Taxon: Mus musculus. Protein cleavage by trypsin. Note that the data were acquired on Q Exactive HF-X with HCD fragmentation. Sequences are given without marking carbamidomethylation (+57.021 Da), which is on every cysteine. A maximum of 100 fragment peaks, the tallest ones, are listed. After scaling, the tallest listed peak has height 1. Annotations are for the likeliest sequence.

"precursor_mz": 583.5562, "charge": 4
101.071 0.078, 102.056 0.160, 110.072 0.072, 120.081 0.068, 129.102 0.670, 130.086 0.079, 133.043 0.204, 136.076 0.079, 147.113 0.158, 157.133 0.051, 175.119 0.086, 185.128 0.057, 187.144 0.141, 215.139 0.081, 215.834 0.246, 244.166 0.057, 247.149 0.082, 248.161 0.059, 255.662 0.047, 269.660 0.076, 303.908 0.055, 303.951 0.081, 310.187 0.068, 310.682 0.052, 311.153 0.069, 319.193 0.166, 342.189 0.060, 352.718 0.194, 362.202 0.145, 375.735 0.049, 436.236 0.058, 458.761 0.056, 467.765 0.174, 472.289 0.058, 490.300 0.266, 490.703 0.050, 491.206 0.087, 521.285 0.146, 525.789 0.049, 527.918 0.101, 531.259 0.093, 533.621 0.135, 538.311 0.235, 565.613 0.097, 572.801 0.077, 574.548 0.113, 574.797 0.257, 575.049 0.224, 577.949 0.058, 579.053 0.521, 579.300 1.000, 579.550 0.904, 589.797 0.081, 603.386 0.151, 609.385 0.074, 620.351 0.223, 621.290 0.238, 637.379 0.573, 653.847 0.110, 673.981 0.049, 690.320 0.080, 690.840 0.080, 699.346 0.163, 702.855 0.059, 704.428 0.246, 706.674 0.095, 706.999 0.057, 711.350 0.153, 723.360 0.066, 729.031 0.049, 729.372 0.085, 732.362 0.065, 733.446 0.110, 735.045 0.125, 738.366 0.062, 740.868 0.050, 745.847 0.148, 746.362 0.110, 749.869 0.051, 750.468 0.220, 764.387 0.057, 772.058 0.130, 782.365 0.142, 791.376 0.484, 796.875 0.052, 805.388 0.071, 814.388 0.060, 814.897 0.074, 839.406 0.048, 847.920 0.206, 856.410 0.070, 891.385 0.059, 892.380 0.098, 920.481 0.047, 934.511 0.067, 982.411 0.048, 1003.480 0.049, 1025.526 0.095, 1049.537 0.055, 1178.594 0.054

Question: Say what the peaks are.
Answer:
mz,ion
147.113,y1 +K
248.161,y2 +T
362.202,y3 +N
490.300,y4 +K
603.386,y5 +I
704.428,y6 +T
352.718,y6^2+
934.511,y8 +TE
467.765,y8^2+
1049.537,y9 +D
1178.594,y10 +E
589.797,y10^2+
653.847,y11^2+ +K
436.236,y11^3+
711.350,y12^2+ +D
791.376,y13^2+ +C
527.918,y13^3+
847.920,y14^2+ +I
565.613,y14^3+
735.045,y19^3+
342.189,b3 +QGR
538.311,b5 +PV
269.660,b5^2+
637.379,b6 +V
319.193,b6^2+
750.468,b7 +I
375.735,b7^2+
1025.526,b9 +CD
699.346,b12^2+ +KED
749.869,b13^2+ +T
814.388,b14^2+ +E
729.031,b19^3+
129.102,y1-H2O
130.086,y1-NH3
472.289,y4-H2O
458.761,y8-H2O^2+
702.855,y12-NH3^2+
782.365,y13-H2O^2+
839.406,y14-NH3^2+
521.285,b5-NH3
620.351,b6-NH3
310.187,b6-H2O^2+
310.682,b6-NH3^2+
733.446,b7-NH3
690.840,b12-NH3^2+
740.868,b13-H2O^2+
805.388,b14-H2O^2+
856.410,b15-NH3^2+
101.071,a1
609.385,a6
579.053,precursor-H2O^4+
579.300,precursor-NH3^4+
187.144,int. TI-CO
215.139,int. TI
102.056,immonium E
133.043,immonium C(cam)
579.550,precursor-NH3^4+ isotope
814.897,b14^2+ isotope

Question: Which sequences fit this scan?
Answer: {"QGRPVVICDKEDTETIKNTK": 0.99}